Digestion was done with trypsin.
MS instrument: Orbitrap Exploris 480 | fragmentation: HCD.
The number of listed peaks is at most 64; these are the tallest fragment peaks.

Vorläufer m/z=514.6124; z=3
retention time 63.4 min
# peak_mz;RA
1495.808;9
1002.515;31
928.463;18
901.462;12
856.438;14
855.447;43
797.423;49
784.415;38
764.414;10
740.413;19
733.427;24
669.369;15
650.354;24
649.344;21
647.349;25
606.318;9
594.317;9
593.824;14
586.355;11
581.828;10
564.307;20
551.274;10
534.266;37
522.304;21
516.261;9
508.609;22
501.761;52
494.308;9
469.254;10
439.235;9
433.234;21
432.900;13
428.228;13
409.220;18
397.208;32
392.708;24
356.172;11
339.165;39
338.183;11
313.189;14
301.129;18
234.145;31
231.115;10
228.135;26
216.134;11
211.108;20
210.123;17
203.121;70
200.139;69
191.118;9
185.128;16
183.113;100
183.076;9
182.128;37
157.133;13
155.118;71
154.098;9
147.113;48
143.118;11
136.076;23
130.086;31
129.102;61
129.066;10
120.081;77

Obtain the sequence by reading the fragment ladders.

The precursor, m/z 514.6124 with charge state 3+, has neutral mass 1540.815 Da.

y ladder, read from the C-terminal end, beginning with water plus a proton (19.018):
y1 147.113: +128.095 = K
y2 234.145: +87.032 = S
y3 397.208: +163.063 = Y
y4 534.266: +137.058 = H
y5 647.349: +113.083 = L/I
y6 784.415: +137.066 = H
y7 855.447: +71.032 = A
y8 1002.515: +147.068 = F
MH+ minus the last y ion: 539.31 = an unread stretch

Partial sequence: [539.31 Da]FAHLHYSK. Leu and Ile weigh the same, so both are written L.

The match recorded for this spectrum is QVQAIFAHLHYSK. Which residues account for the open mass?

539.31 = QVQAI (calculated 539.307)
Total: 1540.815 Da calculated, 1540.815 Da from the precursor.

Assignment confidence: secure, 99%
Annotated peaks:
immonium F 120.081
y1-H2O 129.102
y1-NH3 130.086
immonium Y 136.076
y1 147.113
internal AI-CO 157.133
internal AI 185.128
a2 200.139
b2-H2O 210.123
b2-NH3 211.108
y2-H2O 216.134
b2 228.135
y2 234.145
internal HY 301.129
internal QAI 313.189
b3-H2O 338.183
b3-NH3 339.165
internal FAH 356.172
y6 2+ 392.708
y3 397.208
b4-H2O 409.220
y7 2+ 428.228
b8-H2O 2+ 439.235
internal IFAH 469.254
y8 2+ 501.761
p-H2O 3+ 508.609
y4-H2O 516.261
b5-H2O 522.304
y4 534.266
internal HLHY 551.274
b10-H2O 2+ 564.307
y10 2+ 593.824
y5 647.349
y11-NH3 2+ 649.344
b6-H2O 669.369
b7-H2O 740.413
y6 784.415
y7 855.447
y8 1002.515